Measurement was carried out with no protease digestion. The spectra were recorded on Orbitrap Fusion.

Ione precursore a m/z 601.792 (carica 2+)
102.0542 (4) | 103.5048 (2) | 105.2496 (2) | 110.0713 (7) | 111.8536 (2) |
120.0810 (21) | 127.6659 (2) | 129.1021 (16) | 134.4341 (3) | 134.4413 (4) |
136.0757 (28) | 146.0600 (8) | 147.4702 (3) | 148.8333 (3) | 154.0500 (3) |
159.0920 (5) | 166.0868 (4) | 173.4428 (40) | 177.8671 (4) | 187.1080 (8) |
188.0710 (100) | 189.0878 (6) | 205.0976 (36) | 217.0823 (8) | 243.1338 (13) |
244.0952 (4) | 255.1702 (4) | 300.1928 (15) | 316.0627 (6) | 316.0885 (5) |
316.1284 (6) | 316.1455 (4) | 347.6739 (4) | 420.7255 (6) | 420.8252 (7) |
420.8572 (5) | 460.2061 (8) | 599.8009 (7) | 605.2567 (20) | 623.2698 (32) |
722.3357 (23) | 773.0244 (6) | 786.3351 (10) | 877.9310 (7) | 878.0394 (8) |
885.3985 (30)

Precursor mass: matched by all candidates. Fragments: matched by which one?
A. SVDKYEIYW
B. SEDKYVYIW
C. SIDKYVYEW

B = SEDKYVYIW. Matching the b and y ions to the spectrum gives 3 for A, 6 for B and 2 for C.

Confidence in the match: 99%
Ions assigned:
205.0976,y1
217.0823,b2
460.2061,b4
623.2698,b5
722.3357,b6
885.3985,b7
605.2567,b5-H2O
189.0878,a2
102.0542,imm(E)
136.0757,imm(Y)
159.0920,imm(W)